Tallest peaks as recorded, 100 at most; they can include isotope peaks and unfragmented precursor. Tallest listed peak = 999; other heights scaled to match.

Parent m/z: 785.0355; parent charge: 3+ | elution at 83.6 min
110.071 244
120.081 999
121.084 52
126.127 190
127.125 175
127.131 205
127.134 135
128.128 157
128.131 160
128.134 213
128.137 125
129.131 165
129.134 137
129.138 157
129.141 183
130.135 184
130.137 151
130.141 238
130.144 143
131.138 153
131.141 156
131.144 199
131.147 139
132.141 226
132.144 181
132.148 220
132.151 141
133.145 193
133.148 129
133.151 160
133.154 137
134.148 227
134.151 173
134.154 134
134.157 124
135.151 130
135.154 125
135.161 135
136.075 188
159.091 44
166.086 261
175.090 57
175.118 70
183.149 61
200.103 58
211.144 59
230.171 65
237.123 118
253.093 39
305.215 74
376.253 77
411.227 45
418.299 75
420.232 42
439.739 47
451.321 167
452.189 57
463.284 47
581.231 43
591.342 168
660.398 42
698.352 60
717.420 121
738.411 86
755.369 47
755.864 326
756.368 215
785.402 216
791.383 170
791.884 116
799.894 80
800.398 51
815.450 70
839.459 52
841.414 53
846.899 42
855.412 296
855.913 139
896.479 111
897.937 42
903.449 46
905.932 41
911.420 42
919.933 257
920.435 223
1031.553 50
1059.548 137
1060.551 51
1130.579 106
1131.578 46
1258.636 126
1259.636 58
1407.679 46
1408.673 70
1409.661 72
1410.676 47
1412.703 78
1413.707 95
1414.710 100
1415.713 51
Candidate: [+304.2071]-ASQFTGYAQHDAQEFMAF
Posterior probability: 0.99
Modifications: a TMTpro tag on the N-terminus
Elemental formula: C100[13C]7H150N24[15N]2O32S
Theoretical neutral mass: 2352.0806 Da
Precursor error: +1.7 ppm
Bond coverage: 16 of 17
Protein match: Ubiquitin carboxyl-terminal hydrolase 19 (USP19, O94966)
Specificity: one end was not made by the enzyme
Annotation: 120.08 -> F immonium, 755.86 -> b11^2+, 855.41 -> b13^2+, 166.09 -> y1, 919.93 -> b14^2+, 110.07 -> H immonium, 130.14 -> reporter, 134.15 -> reporter, 132.14 -> reporter, 920.44 -> b14^2+ isotope, 132.15 -> reporter, 756.37 -> b11^2+ isotope, 128.13 -> reporter, 127.13 -> reporter, 131.14 -> reporter, 133.15 -> reporter, 126.13 -> reporter, 136.08 -> Y immonium, 130.14 -> reporter, 129.14 -> reporter, 132.14 -> reporter, 127.13 -> reporter, 134.15 -> reporter, 791.38 -> b12^2+, 591.34 -> b3, 129.13 -> reporter, 128.13 -> reporter, 133.15 -> reporter, 128.13 -> reporter, 129.14 -> reporter, 131.14 -> reporter, 131.14 -> reporter, 130.14 -> reporter, 130.14 -> reporter, 132.15 -> reporter, 855.91 -> b13^2+ isotope, 131.15 -> reporter, 133.15 -> reporter, 1059.55 -> b7, 129.13 -> reporter, 127.13 -> reporter, 135.16 -> reporter, 134.15 -> reporter, 135.15 -> reporter, 133.15 -> reporter, 1258.64 -> b9, 128.14 -> reporter, 135.15 -> reporter, 134.16 -> reporter, 237.12 -> y2, 791.88 -> b12^2+ isotope, 896.48 -> b6, 1130.58 -> b8, 738.41 -> b4, 376.25 -> b1, 305.22 -> intact tag, 698.35 -> b10^2+, 200.10 -> AQ internal, 1259.64 -> b9 isotope, 452.19 -> AQHD internal, 839.46 -> b5, 121.08 -> F immonium isotope, 1060.55 -> b7 isotope, 1031.55 -> a7, 463.28 -> b2, 1131.58 -> b8 isotope, 911.42 -> b14-17^2+, 846.90 -> b13-17^2+, 253.09 -> HD internal

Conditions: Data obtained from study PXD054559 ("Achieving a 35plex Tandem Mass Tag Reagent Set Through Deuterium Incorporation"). This sample is of Homo sapiens origin. Experimental condition: material: cells. Proteins were subjected to digestion with trypsin. MS/MS fragmentation: HCD.